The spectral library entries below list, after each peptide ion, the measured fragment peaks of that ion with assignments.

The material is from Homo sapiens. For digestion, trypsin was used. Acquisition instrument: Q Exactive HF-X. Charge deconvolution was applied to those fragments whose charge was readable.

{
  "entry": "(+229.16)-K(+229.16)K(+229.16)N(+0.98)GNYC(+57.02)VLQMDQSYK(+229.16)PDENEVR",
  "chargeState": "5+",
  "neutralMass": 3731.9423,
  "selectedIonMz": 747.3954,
  "x": [101.071, 104.053, 133.043, 136.076, 167.082, 173.150, 175.119, 230.171, 232.112, 242.150, 244.093, 260.107, 274.188, 313.244, 375.134, 517.273, 518.299, 608.362, 646.316, 858.397, 902.590, 982.489, 1059.714, 1202.784, 1215.654, 1230.779, 1365.848, 1369.756, 1378.719, 1393.843, 1396.749, 1410.869, 1462.864, 1465.750, 1497.824, 1509.879, 1525.879, 1533.938, 1536.848, 1553.873, 1561.931, 1576.785, 1593.810, 1624.947, 1635.917, 1652.942, 1682.749, 1708.837, 1738.028, 1738.041, 1766.026, 1783.052, 1821.859, 1839.878, 1866.090, 1894.086, 1949.925, 1950.912, 1967.936, 2045.982, 2081.020, 2140.152, 2180.087, 2985.558],
  "h": [7, 3, 2, 4, 1, 1, 11, 16, 2, 3, 2, 2, 15, 2, 2, 4, 1, 1, 12, 17, 2, 1, 30, 3, 5, 15, 21, 3, 7, 19, 3, 4, 55, 12, 1, 4, 87, 4, 4, 100, 18, 10, 18, 25, 1, 60, 2, 19, 3, 2, 26, 7, 2, 22, 2, 14, 2, 14, 13, 3, 9, 3, 2, 2],
  "label": ["imm(Q)", "imm(M)", "imm(C(cam))", "imm(Y)", "", "", "y1", "intact tag", "internal-C(+57.02)V-CO", "internal-LQ", "internal-DQ", "internal-C(+57.02)V", "y2", "", "internal-QMD", "y4", "", "internal-SYK(+229.16)", "y5", "y7", "", "", "b3", "a5", "y8", "b5", "a6", "", "y9", "b6", "", "", "", "y10", "", "", "a7", "", "b7-NH3", "b7", "", "y11-NH3", "y11", "a8", "b8-NH3", "b8", "", "y12", "a9", "", "b9", "", "y13-H2O", "y13", "a10", "b10", "y14-H2O", "y14-NH3", "y14", "", "y15", "b12", "y16", ""]
}
Confidence: 95%